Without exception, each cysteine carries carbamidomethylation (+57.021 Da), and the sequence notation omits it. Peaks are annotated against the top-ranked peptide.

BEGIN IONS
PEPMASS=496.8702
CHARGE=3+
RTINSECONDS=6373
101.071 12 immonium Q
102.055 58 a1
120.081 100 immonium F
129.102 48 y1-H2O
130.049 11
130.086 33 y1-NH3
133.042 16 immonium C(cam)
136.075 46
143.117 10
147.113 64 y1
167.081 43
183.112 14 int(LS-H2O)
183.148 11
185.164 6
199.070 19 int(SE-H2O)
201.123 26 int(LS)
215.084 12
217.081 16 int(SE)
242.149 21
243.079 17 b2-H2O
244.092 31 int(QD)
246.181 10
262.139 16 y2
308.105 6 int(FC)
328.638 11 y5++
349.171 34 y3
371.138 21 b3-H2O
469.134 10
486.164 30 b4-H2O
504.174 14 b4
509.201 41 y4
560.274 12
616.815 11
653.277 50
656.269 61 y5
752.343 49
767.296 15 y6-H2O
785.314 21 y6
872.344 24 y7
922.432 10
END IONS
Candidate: EMQDLSEFCSDK
ID confidence: very strong, 99%
Molecular formula: C60H93N15O25S2
Theoretical neutral mass: 1487.5908 Da
Mass error: -1.4 ppm
Bond coverage: 8 of 11
From protein: PAT complex subunit CCDC47 (CCDC47, Q96A33)
Residues: 275-286
Species: Homo sapiens
Order taken from the database: E1-D4

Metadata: The biological source of the sample is Homo sapiens. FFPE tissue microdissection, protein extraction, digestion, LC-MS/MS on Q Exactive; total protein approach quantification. The proteins underwent trypsin digestion. Fragmentation: HCD.